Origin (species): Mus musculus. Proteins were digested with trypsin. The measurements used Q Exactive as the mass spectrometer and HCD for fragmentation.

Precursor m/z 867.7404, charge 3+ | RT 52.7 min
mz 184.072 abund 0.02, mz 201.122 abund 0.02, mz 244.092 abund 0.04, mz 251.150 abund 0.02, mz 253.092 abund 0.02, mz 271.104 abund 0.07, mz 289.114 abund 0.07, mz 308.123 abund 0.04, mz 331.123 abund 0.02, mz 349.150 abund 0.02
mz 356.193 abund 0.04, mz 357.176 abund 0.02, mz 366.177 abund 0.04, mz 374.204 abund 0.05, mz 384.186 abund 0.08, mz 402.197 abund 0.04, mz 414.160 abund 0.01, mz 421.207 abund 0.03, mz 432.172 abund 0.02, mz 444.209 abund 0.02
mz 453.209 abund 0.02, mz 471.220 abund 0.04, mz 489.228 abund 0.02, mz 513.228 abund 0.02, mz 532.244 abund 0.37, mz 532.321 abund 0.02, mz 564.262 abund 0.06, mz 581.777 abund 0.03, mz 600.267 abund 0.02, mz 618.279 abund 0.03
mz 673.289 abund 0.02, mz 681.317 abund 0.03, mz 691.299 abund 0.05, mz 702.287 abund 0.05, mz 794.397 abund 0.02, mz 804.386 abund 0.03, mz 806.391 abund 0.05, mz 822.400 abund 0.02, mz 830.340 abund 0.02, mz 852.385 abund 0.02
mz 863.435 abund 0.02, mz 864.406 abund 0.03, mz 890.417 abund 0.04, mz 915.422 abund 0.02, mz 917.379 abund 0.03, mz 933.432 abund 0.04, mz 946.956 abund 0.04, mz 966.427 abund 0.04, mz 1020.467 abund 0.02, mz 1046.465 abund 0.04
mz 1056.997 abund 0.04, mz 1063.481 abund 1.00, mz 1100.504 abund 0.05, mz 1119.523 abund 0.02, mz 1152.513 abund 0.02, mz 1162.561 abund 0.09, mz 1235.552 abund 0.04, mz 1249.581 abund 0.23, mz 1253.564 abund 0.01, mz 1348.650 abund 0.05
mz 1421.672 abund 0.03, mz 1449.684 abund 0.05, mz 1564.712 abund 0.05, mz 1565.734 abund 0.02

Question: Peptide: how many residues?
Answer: It has 24 residues.

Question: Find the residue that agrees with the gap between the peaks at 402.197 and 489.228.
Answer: The gap comes to 87.031. The residue that fits is serine (S), residue mass 87.032.

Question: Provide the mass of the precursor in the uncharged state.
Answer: Taking the proton mass 1.00728 off the m/z and then multiplying by 3 gives 2600.199 Da.

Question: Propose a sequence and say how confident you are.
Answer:
1) GSGSLSGYLSQDTVSVPC[+57.0215]K[+114.0429]SDQSK 99%

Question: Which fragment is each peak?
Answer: y5 = 564.262, y6 = 806.391, y7 = 966.427, y8 = 1063.481, y8 2+ = 532.244, y9 = 1162.561, y9 2+ = 581.777, y10 = 1249.581, y11 = 1348.650, y12 = 1449.684, y13 = 1564.712, y15 2+ = 890.417, y16 2+ = 946.956, y18 2+ = 1056.997, y19 2+ = 1100.504, b4 = 289.114, b5 = 402.197, b6 = 489.228, b9 = 822.400, b12 = 1152.513, b13 = 1253.564, y8-NH3 = 1046.465, b3-H2O = 184.072, b4-H2O = 271.104, b5-H2O = 384.186, b6-H2O = 471.220, b8-H2O = 691.299, b9-H2O = 804.386, b11-NH3 = 1020.467, b13-H2O = 1235.552, b15-H2O = 1421.672, a5 = 374.204, a9 = 794.397, int SL = 201.122, int QD = 244.092, int SGY = 308.123, int SQD = 331.123, int LSGY = 421.207, int SQDT = 432.172, int LSQD = 444.209, int PC[+57.0215]K[+114.0429]SD = 702.287, int PC[+57.0215]K[+114.0429]SDQ = 830.340

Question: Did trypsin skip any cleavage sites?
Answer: None present.

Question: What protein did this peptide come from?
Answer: Cathepsin D (Ctsd, P18242), residues 143 to 166; number of other genes with the same peptide: 1.

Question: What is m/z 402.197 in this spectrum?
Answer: Ion: b5. m/z: 402.197. Corresponds to the first 5 residues (GSGSL), charge 1+.

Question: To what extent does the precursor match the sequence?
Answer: Calculated m/z: 867.7414; error: -1.2 ppm.